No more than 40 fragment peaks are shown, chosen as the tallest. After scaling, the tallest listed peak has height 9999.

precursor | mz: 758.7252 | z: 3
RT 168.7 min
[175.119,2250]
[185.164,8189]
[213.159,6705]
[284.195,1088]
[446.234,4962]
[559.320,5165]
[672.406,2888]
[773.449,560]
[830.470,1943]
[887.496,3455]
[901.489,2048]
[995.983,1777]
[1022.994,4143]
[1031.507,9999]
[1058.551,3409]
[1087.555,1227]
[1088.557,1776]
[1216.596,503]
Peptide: VLAAFRQDWEGNGGTLLAAER (prob. 50%); VLAAFRQDWEGNGGTIIAAER (prob. 50%)
Mass alone cannot separate the I and L versions.
Observed mass: 2273.154 Da
Peak identities (top candidate):
* 175.119 = y1
* 185.164 = a2
* 213.159 = b2
* 284.195 = b3
* 446.234 = y4
* 559.320 = y5
* 672.406 = y6
* 773.449 = y7
* 830.470 = y8
* 887.496 = y9
* 901.489 = b8
* 995.983 = y18++
* 1022.994 = y19-NH3++
* 1031.507 = y19++
* 1058.551 = y11
* 1087.555 = b9
* 1216.596 = b10

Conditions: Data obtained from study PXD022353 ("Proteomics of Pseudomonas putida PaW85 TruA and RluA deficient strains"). The sample originates from Pseudomonas putida KT2440. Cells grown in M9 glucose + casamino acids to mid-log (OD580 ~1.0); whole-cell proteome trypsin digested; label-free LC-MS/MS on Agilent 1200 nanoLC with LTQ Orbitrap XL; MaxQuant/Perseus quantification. Conditions of this sample: strain: PaW85 (KT2440 isogenic); material: whole cells; genotype: wild type; medium: M9 glucose + casamino acids; time: mid-log phase. Digest: trypsin. Instrument for these spectra: LTQ Orbitrap XL.